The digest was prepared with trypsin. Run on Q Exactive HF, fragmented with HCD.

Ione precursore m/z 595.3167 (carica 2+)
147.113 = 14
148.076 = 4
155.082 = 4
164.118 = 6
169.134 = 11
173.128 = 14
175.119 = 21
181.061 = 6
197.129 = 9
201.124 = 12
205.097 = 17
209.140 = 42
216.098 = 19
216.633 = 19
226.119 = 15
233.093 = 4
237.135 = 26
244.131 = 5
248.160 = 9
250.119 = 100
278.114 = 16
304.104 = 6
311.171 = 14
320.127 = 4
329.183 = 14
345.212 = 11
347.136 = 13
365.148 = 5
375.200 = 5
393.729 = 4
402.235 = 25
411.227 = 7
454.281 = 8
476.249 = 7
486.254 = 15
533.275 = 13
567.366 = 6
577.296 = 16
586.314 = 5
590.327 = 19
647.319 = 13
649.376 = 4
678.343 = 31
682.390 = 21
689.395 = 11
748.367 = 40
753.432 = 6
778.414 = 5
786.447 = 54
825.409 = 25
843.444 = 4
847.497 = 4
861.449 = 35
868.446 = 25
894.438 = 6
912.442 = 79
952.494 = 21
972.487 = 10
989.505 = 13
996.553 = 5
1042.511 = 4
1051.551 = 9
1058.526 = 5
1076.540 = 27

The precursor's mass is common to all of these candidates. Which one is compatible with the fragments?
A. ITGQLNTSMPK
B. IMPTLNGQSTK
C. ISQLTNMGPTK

Choice C (ISQLTNMGPTK).

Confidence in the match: 99%
Peak identities: y7 748.367 | y8 861.449 | y10 1076.540 | y4 402.235 | y9-H2O++ 486.254 | y1 147.113 | a2 173.128 | b3-H2O 311.171 | b3 329.183 | y9 989.505 | y5 533.275 | y6 647.319 | internal-TNM 347.136 | b2 201.124 | y3 345.212 | y9-NH3 972.487 | y2 248.160 | prec-H2O++ 586.314 | y10-H2O 1058.526 | y8-H2O 843.444